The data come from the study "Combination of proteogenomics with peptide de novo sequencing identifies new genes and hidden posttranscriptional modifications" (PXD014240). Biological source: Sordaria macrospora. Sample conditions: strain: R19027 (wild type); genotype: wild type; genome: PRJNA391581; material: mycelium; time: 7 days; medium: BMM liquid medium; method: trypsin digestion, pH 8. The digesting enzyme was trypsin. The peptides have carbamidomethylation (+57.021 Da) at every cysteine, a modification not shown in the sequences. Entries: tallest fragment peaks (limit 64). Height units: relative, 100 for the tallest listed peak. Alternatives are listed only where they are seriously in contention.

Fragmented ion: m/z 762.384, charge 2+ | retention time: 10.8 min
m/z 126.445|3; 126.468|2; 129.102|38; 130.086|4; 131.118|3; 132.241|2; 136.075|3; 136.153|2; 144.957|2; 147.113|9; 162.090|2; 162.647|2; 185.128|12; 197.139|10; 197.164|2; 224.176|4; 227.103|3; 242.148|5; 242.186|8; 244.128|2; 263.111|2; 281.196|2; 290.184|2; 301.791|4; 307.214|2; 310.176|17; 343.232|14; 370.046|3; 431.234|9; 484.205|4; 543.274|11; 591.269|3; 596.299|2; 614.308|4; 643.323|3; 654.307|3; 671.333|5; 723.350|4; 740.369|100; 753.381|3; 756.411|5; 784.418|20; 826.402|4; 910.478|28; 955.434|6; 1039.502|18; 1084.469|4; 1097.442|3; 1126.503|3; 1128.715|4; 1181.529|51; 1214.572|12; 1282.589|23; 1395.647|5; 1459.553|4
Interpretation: KLTPEEQSTAEYK (confidence 0.99)
Mods: none; Chemical formula: C66H106N16O25; Calculated mass: 1522.7515 Da; Backbone bonds with an ion: 9 of 12; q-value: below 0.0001; Species: Sordaria macrospora; Order taken from the database: Q7-A10
Marked peaks:
y1-H2O	129.102
y1-NH3	130.086
imm. Y	136.075
y1	147.113
b2-H2O	224.176
b2	242.186
y2	310.176
b3	343.232
int PEEQ	484.205
b10²⁺	543.274
y10²⁺	591.269
prec-H2O²⁺	753.381
y7	826.402
y8	955.434
y9	1084.469
y10	1181.529
b11	1214.572
y11	1282.589
y12	1395.647